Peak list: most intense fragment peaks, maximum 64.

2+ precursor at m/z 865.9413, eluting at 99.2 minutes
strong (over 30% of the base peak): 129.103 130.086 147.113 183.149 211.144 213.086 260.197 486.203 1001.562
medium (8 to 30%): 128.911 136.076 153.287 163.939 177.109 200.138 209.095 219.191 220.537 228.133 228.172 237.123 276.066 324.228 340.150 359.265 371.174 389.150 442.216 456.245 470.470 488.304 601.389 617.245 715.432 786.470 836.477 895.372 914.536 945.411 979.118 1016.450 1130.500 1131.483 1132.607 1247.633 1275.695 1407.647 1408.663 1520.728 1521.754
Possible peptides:
1. LPLC[Carbamidomethyl]DMSQANLEVLK, 99%
Elemental formula: C74H127N19O24S2
Cleavages seen: 13 of 14
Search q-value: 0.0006
Precursor neutral mass: 1729.868 Da
Annotated peaks: [(129.103, "y1-H2O"), (130.086, "y1-NH3"), (147.113, "y1"), (183.149, "a2"), (200.138, "internal NL-CO"), (211.144, "b2"), (228.133, "internal NL"), (260.197, "y2"), (276.066, "internal C[Carbamidomethyl]D"), (324.228, "b3"), (359.265, "y3"), (371.174, "internal PLC[Carbamidomethyl]"), (389.150, "internal LC[Carbamidomethyl]D"), (456.245, "internal NLEV"), (486.203, "internal PLC[Carbamidomethyl]D"), (488.304, "y4"), (601.389, "y5"), (617.245, "internal PLC[Carbamidomethyl]DM"), (715.432, "y6"), (786.470, "y7"), (914.536, "y8"), (945.411, "b8"), (1001.562, "y9"), (1016.450, "b9"), (1130.500, "b10"), (1132.607, "y10"), (1247.633, "y11"), (1407.647, "y12"), (1520.728, "y13")]

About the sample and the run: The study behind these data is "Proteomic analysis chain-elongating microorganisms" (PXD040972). Recorded for this sample: organism: Clostridium kluyveri-dominated enrichment culture; material: cell pellet; medium: mineral medium. Digestion protease: trypsin. Instrument and fragmentation method: Q Exactive, HCD.